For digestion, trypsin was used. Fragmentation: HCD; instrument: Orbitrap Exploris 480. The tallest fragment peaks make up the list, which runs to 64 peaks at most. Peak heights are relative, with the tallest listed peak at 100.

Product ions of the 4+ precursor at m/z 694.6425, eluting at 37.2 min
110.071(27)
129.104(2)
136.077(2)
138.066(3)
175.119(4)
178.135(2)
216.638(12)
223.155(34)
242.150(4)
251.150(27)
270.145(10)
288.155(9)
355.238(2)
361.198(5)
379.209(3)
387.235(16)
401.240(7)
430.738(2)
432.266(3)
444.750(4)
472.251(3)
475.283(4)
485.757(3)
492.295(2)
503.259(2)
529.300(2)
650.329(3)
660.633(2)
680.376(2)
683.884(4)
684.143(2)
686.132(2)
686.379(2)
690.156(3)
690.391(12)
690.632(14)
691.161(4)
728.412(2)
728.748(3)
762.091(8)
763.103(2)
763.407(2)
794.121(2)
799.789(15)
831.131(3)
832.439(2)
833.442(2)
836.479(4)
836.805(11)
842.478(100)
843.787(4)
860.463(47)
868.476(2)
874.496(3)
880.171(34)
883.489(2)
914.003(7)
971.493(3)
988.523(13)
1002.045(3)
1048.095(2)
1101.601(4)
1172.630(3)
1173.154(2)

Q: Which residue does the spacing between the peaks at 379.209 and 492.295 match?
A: Observed difference: 113.086. Matching residue: leucine or isoleucine (L/I). Residue mass: 113.084.

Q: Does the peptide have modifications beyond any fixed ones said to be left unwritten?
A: No, none.

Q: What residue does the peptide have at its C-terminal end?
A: It is arginine (R).

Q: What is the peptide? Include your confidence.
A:
1. HIQLTLSRPKLEQLTEDLLDRTR: confident, 99%

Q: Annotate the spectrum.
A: y1 at 175.119, y3 at 432.266, y3 2+ at 216.638, y6 2+ at 387.235, y7 2+ at 444.750, y11 2+ at 680.376, y15 2+ at 914.003, y18 3+ at 728.412, y19 3+ at 762.091, y20 3+ at 799.789, y21 3+ at 842.478, y22 3+ at 880.171, b2 at 251.150, b3 at 379.209, b4 at 492.295, b8 2+ at 475.283, b17 2+ at 1002.045, b3-H2O at 361.198, a2 at 223.155, precursor-NH3 4+ at 690.391, int(IQ) at 242.150, imm H at 110.071, y18 3+ 13C at 728.748
Likely co-fragmented peptide: SSLLQPLFEQAR/2 at m/z 694.88, with b3 at 288.155, b4 at 401.240, y4 at 503.259, b5 at 529.300, y5 at 650.329, y6 at 763.407, y7 at 860.463, y8 at 988.523, y9 at 1101.601